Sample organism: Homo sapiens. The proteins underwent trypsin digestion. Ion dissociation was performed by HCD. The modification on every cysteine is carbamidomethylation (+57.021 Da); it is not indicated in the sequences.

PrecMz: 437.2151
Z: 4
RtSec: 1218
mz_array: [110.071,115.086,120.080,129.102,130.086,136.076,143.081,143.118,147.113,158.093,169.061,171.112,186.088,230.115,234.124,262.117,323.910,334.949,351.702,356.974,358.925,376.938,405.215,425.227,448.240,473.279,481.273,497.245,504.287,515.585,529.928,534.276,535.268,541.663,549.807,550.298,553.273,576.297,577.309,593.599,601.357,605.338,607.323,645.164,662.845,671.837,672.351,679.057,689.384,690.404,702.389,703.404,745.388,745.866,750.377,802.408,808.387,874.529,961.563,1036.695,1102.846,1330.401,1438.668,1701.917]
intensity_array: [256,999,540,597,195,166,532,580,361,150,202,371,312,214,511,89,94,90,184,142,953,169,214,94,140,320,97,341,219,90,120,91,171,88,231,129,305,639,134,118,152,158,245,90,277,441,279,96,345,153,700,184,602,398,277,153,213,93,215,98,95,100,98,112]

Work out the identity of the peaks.
y1+ at 147.113, y4+ at 448.240, y6+ at 576.297, y7+ at 689.384, y10++ at 481.273, y11++ at 549.807, y12++ at 607.323, y12+++ at 405.215, y13++ at 671.837, y14+++ at 497.245, y15+++ at 535.268, b2+ at 143.081, y1-H2O+ at 129.102, y1-NH3+ at 130.086, y7-NH3+ at 672.351, a2+ at 115.086, internal GAT at 230.115, imm(H) at 110.071, imm(F) at 120.080

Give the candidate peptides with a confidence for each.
{"AANFEN(+0.98)HSGKLGATAEK": 0.95}

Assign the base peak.
m/z: 115.086 | Ion: a2+ | Description: the first 2 residues (AA), charge 1+, minus CO

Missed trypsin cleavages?
It contains 1, located after K10.

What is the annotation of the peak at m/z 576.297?
m/z 576.297, ion y6+, the last 6 residues (GATAEK), charge 1+.